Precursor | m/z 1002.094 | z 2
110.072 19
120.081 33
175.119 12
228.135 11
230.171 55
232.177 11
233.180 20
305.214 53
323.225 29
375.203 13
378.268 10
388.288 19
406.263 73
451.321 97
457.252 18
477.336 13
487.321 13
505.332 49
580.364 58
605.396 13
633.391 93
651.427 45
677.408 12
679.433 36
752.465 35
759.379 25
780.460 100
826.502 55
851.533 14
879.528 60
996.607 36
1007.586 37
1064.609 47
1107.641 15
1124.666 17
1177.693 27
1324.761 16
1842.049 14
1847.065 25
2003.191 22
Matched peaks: 451.32 is y(1), 580.36 is y(2), 679.43 is y(3), 826.50 is y(4), 996.61 is y(6), 1124.67 is y(7), 406.26 is b(1), 505.33 is b(2), 633.39 is b(3), 780.46 is b(4), 879.53 is b(5), 1007.59 is b(6), 1064.61 is b(7), 1177.69 is b(8), 1324.76 is b(9), 1107.64 is y(7)-NH3, 487.32 is b(2)-H2O, 378.27 is a(1), 477.34 is a(2), 605.40 is a(3), 752.47 is a(4), 851.53 is a(5), 2003.19 is parent, 228.14 is internal VQ, 375.20 is internal VQF, 120.08 is immonium F, 305.21 is whole tag
Proposed peptide: [+304.2071]-TVQFVQGIFVEK[+304.2071] (prob. 99%)
PTMs: a TMTpro tag on the N-terminus and a TMTpro tag on K12
Share of listed intensity explained: 78%
Bonds covered: 11 of 11
Measured neutral mass: 2002.173 Da
Peptide ends: one end was not made by the enzyme
Order taken from the database: none

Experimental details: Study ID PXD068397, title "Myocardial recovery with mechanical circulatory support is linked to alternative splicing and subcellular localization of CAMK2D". Taxonomy: Homo sapiens. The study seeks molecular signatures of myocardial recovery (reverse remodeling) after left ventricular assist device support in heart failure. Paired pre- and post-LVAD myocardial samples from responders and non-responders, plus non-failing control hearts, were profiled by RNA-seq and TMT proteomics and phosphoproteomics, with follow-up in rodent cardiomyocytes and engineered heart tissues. Heart tissue reduced/alkylated (TCEP, chloroacetamide), SP3 Lys-C/trypsin digestion, TiO2 then Fe-NTA phosphopeptide enrichment, TMTpro labelling, high-pH reversed-phase fractionation into 12 fractions, nanoLC C18 on Q Exactive HF-X, DDA top15 HCD. Peptides were produced with trypsin as the protease. Measured on Q Exactive HF-X. The peak lists were processed by MaxQuant, which moves fragments of known charge to their 1+ m/z.